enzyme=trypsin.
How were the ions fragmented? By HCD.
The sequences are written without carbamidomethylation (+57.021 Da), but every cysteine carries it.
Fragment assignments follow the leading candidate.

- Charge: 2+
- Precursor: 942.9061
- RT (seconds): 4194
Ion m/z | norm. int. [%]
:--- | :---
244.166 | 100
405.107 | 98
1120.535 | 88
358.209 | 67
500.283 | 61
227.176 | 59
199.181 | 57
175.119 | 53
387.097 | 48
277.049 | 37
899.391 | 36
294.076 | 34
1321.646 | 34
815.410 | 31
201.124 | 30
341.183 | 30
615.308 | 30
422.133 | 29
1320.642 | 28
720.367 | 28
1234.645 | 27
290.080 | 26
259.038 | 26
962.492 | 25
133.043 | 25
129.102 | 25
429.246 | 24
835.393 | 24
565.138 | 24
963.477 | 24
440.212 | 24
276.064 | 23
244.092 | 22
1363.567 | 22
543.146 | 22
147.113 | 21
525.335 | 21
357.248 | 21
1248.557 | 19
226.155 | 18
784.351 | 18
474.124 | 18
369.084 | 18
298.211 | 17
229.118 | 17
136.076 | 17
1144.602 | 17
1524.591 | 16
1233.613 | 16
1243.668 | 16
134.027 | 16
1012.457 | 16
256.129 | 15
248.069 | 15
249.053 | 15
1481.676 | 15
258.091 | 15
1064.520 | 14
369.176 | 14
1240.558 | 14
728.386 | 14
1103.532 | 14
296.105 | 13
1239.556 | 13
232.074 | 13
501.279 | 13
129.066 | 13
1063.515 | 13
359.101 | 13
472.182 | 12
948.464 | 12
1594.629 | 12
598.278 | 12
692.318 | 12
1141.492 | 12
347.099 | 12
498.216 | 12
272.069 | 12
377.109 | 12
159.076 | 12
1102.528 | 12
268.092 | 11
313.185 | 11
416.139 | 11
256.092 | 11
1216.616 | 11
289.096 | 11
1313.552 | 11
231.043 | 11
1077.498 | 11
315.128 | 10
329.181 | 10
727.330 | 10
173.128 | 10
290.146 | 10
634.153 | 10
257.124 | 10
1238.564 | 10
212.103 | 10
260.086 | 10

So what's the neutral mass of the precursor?
The calculation (m/z − 1.00728) × 2 returns 1883.798 Da.

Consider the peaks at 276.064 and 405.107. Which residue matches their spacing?
Measured gap 129.043 versus residue mass 129.043: a match to glutamine (Q) with deamidation.

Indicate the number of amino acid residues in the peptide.
Residue count: 17.

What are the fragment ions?
* 129.10 = y1-H2O
* 133.04 = a1
* 147.11 = y1
* 226.16 = y2-H2O
* 244.17 = y2
* 248.07 = a2
* 257.12 = int AAN
* 276.06 = b2
* 341.18 = y3-NH3
* 358.21 = y3
* 377.11 = a3
* 387.10 = b3-H2O
* 405.11 = b3
* 429.25 = y4
* 500.28 = y5
* 565.14 = b4
* 598.28 = y6-NH3
* 615.31 = y6
* 634.15 = b5-H2O
* 728.39 = y7
* 962.49 = y9
* 1103.53 = y11-NH3
* 1216.62 = y12-NH3

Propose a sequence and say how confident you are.
CDQ(deam)CSLGTFSLDAANPK (prob. 99%)

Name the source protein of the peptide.
Laminin subunit alpha-5 (LAMA5, O15230), residues 1607 to 1623.

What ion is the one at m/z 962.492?
The m/z 962.492 peak is y9, meaning the last 9 residues (FSLDAANPK), charge 1+.

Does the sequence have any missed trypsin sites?
Missed cleavages: none.

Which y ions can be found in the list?
y1, y2, y3, y4, y5, y6, y7 and y9.